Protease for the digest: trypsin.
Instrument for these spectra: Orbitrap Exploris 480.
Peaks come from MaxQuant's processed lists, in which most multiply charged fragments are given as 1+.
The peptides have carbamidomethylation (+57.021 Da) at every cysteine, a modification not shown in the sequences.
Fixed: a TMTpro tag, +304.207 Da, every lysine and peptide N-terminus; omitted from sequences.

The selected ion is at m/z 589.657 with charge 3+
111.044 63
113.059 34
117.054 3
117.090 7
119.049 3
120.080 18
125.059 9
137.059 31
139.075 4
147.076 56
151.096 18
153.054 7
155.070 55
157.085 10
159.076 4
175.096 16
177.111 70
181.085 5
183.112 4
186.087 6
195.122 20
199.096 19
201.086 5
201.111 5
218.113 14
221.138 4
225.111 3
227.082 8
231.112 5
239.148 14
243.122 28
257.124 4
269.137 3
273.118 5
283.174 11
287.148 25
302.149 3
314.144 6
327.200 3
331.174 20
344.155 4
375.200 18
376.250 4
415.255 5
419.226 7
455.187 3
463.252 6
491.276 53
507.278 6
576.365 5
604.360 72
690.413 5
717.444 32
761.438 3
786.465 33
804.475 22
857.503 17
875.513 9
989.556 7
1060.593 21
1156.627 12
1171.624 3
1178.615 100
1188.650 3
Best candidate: ADLLSANAQIFTAQ
Confidence: 99%
Modifications: only the fixed ones; Theoretical neutral mass: 1765.9535 Da; Residues whose order the peaks leave open: I10-T12
Interpreted peaks:
111.044 63 n/a
113.059 34 n/a
117.054 3 n/a
117.090 7 n/a
119.049 3 n/a
120.080 18 F immonium
125.059 9 n/a
137.059 31 n/a
139.075 4 n/a
147.076 56 y1+
151.096 18 n/a
153.054 7 n/a
155.070 55 n/a
157.085 10 n/a
159.076 4 n/a
175.096 16 n/a
177.111 70 n/a
181.085 5 n/a
183.112 4 n/a
186.087 6 n/a
195.122 20 n/a
199.096 19 n/a
201.086 5 y2-NH3+
201.111 5 n/a
218.113 14 y2+
221.138 4 n/a
225.111 3 n/a
227.082 8 n/a
231.112 5 n/a
239.148 14 n/a
243.122 28 n/a
257.124 4 internal-ANA
269.137 3 n/a
273.118 5 internal-SAN
283.174 11 n/a
287.148 25 n/a
302.149 3 n/a
314.144 6 internal-NAQ
327.200 3 n/a
331.174 20 n/a
344.155 4 internal-SANA
375.200 18 n/a
376.250 4 b1+
415.255 5 n/a
419.226 7 n/a
455.187 3 n/a
463.252 6 n/a
491.276 53 b2+
507.278 6 n/a
576.365 5 a3+
604.360 72 b3+
690.413 5 n/a
717.444 32 b4+
761.438 3 n/a
786.465 33 b5-H2O+
804.475 22 b5+
857.503 17 b6-H2O+
875.513 9 b6+
989.556 7 b7+
1060.593 21 b8+
1156.627 12 n/a
1171.624 3 b9-NH3+
1178.615 100 n/a
1188.650 3 b9+